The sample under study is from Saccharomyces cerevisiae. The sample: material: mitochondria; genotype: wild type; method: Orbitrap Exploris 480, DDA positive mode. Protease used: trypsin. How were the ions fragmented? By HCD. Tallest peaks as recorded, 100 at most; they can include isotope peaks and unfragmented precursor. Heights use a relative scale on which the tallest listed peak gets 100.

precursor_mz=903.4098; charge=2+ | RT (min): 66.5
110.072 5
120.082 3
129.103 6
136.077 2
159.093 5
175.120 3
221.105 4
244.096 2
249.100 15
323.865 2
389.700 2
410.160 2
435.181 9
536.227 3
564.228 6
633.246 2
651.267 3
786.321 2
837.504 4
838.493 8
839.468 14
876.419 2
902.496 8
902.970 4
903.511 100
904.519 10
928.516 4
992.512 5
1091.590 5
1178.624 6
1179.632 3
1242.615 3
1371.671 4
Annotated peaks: y1 +R 175.120; y8 992.512; y10 +SY 1242.615; y11 +E 1371.671; b2 +[-17.0265]-QH 249.100; b3 +W 435.181; b4 +E 564.228; b5 +S 651.267; y8-CH4SO 928.516; b5-H2O 633.246; a2 221.105; a4 536.227; immonium H 110.072; immonium Y 136.077; immonium W 159.093
Sequence: [-17.0265]-QHWESYGQMLLM[+15.9949]QR
Confidence: 0.45
Next best: [-17.0265]-QHWESYGQM[+15.9949]LLMQR - 0.45
These differ only in where the modification sits.
From protein: Large ribosomal subunit protein mL38 (MRPL35, Q06678)
Residues: 145-158
Precursor neutral mass: 1804.805 Da